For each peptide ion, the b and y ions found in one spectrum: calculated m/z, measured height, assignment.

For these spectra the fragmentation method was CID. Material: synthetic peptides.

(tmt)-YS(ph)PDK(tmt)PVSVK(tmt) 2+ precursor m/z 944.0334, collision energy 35
376.28/54 "y1"
393.23/4 "b1"
475.34/3 "y2"
558.38/11 "y6^2"
560.23/7 "b2"
562.38/100 "y3"
657.28/3 "b3"
661.44/2 "y4"
663.35/1 "b7^2"
664.42/7 "y8^2"
747.92/1 "y9^2"
756.40/8 "b9^2"
758.50/22 "y5"
772.31/41 "b4"
1115.76/59 "y6"
1129.57/9 "b5"
1230.78/1 "y7"
1325.69/3 "b7"
1327.83/27 "y8"
1494.83/1 "y9"

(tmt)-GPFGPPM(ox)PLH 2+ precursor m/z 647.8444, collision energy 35
366.21/50 "y3"
531.31/12 "b3"
588.33/31 "b4"
707.35/6 "y6"
929.48/100 "b7"
1139.61/62 "b9"

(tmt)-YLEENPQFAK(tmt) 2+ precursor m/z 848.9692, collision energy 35
376.28/26 "y1"
393.23/26 "b1"
447.31/20 "y2"
506.32/24 "b2"
594.38/20 "y3"
635.36/46 "b3"
722.44/8 "y4"
764.40/59 "b4"
819.49/100 "y5"
878.45/74 "b5"
933.54/42 "y6"
975.50/3 "b6"
1062.58/34 "y7"
1103.56/13 "b7"
1191.62/31 "y8"
1250.63/13 "b8"
1304.70/25 "y9"
1321.66/21 "b9"

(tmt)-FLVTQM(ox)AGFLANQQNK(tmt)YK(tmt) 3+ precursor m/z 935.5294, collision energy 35
376.28/33 "y1"
377.24/33 "b1"
490.32/67 "b2"
589.39/67 "b3"
690.44/67 "b4"
726.42/67 "y8^2"
856.50/33 "y10^2"
885.01/100 "y11^2"
920.53/67 "y12^2"
1108.60/100 "y15^2"
1158.13/33 "y16^2"
1215.16/100 "b17^2"

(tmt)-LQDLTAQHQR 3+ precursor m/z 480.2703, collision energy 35
175.12/7 "y1"
220.62/6 "y3^2"
284.65/4 "y4^2"
303.18/20 "y2"
320.17/15 "y5^2"
343.25/23 "b1"
370.69/21 "y6^2"
427.24/80 "y7^2"
440.24/39 "y3"
568.30/39 "y4"
586.34/100 "b3"
632.85/16 "b9^2"
639.33/37 "y5"
699.42/28 "b4"
740.38/22 "y6"
800.47/14 "b5"
853.46/2 "y7"
871.51/5 "b6"
999.57/5 "b7"

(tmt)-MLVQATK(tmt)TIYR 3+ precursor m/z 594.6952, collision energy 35
175.12/8 "y1"
338.18/4 "y2"
361.21/28 "b1"
451.27/4 "y3"
455.29/8 "y5^2"
474.29/44 "b2"
505.81/8 "y6^2"
541.33/16 "y7^2"
552.31/12 "y4"
573.36/100 "b3"
605.36/16 "y8^2"
615.89/36 "b7^2"
654.90/40 "y9^2"
666.41/92 "b8^2"
701.42/28 "b4"
711.44/80 "y10^2"
722.95/84 "b9^2"
772.46/12 "b5"
804.48/76 "b10^2"
873.51/4 "b6"
909.57/4 "y5"
1010.62/4 "y6"
1081.66/8 "y7"
1209.72/4 "y8"

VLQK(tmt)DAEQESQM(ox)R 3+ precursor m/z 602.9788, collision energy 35
175.12/2 "y1"
213.16/7 "b2"
269.13/2 "y4^2"
322.15/11 "y2"
333.65/4 "y5^2"
341.22/13 "b3"
349.74/16 "b4^2"
397.68/11 "y6^2"
407.26/11 "b5^2"
442.77/53 "b6^2"
450.21/18 "y3"
462.20/4 "y7^2"
497.72/11 "y8^2"
507.30/62 "b7^2"
537.24/75 "y4"
555.23/36 "y9^2"
571.32/100 "b8^2"
635.85/49 "b9^2"
666.29/53 "y5"
679.36/16 "b10^2"
698.48/7 "b4"
733.86/29 "y10^2"
743.39/7 "b11^2"
794.35/62 "y6"
797.89/55 "y11^2"
813.50/7 "b5"
816.91/25 "b12^2"
854.43/5 "y12^2"
884.54/11 "b6"
923.39/64 "y7"
994.43/9 "y8"
1013.58/15 "b7"
1109.45/13 "y9"

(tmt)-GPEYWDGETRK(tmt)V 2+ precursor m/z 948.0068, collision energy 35
287.19/2 "b1"
459.78/3 "y6^2"
475.34/3 "y2"
513.29/33 "b3"
631.45/4 "y3"
676.35/6 "b4"
691.87/4 "y9^2"
710.84/4 "b10^2"
732.49/29 "y4"
756.39/2 "y10^2"
804.91/4 "y11^2"
861.54/4 "y5"
862.43/6 "b5"
889.47/19 "b11^2"
918.56/100 "y6"
977.46/87 "b6"
1033.58/4 "y7"
1034.48/3 "b7"
1163.52/16 "b8"
1219.66/4 "y8"
1382.73/7 "y9"
1420.67/2 "b10"
1608.82/3 "y11"